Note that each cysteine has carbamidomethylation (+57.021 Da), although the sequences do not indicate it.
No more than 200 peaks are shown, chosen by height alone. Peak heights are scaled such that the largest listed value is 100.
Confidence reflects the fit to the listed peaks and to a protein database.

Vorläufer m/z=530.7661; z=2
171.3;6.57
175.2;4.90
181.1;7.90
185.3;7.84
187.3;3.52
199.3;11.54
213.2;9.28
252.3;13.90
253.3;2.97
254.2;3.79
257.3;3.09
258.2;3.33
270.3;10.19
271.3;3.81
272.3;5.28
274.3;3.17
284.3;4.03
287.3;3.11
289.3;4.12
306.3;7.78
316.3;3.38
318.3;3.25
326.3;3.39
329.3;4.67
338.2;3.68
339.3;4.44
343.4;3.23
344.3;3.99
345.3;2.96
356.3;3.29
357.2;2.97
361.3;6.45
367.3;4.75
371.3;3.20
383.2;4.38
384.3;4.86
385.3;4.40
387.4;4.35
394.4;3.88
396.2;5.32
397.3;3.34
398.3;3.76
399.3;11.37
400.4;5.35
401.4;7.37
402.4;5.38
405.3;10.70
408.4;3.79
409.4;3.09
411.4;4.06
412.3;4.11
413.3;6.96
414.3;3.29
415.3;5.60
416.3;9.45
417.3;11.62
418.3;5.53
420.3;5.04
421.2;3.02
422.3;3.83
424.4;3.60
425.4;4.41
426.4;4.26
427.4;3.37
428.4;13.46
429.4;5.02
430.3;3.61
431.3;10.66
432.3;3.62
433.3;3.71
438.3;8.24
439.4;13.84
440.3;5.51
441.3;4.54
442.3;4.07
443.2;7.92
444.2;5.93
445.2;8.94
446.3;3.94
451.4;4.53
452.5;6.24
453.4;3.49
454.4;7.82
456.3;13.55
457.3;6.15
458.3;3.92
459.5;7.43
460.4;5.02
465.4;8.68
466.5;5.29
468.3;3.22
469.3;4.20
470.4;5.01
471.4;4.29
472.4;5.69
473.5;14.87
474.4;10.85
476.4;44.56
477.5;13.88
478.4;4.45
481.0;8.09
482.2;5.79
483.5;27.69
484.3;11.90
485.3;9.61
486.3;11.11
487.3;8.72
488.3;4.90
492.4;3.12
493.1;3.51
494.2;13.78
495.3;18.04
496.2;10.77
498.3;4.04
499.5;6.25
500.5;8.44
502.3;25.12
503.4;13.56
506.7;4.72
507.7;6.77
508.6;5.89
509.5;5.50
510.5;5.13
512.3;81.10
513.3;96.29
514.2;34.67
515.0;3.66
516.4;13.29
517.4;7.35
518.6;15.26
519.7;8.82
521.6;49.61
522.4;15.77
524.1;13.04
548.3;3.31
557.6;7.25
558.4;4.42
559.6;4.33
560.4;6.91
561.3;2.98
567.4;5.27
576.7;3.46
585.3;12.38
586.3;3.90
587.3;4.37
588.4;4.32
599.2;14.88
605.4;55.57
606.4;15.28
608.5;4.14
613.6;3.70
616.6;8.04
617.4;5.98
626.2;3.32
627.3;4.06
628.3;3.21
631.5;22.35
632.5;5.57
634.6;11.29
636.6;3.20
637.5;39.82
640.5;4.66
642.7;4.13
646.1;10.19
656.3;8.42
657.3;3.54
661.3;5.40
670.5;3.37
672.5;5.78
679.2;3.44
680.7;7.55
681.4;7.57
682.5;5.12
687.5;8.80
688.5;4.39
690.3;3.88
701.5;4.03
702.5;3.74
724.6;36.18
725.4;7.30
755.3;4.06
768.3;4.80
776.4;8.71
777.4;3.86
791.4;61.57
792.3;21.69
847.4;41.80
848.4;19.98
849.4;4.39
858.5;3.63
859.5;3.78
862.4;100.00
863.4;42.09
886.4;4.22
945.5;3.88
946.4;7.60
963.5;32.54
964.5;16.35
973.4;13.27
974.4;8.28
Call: PTAWEAVMR
Match confidence: 99%
Modified residues: none
Elemental formula: C47H73N13O13S
Calculated monoisotopic mass: 1059.5172 Da
Error: +0.5 ppm
Measured neutral mass: 1059.518 Da
Residues whose order the peaks leave open: none
Peak identities: [(175.2, "y1"), (306.3, "y2"), (405.3, "y3"), (476.4, "y4"), (605.4, "y5"), (791.4, "y6"), (862.4, "y7"), (963.5, "y8"), (270.3, "b3"), (456.3, "b4"), (585.3, "b5"), (656.3, "b6"), (755.3, "b7"), (587.3, "y5-H2O"), (181.1, "b2-H2O"), (521.6, "precursor-H2O++"), (477.5, "y4 isotope"), (586.3, "b5 isotope"), (606.4, "y5 isotope"), (657.3, "b6 isotope"), (792.3, "y6 isotope"), (863.4, "y7 isotope"), (964.5, "y8 isotope")]

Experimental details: Species of origin: Chlamydomonas reinhardtii. Sample conditions: run type: fraction series; material: whole cells; fraction: 50. For digestion, trypsin was used. Note that fragmentation was by CID. MS2 resolution: low (0.5 m/z tolerance).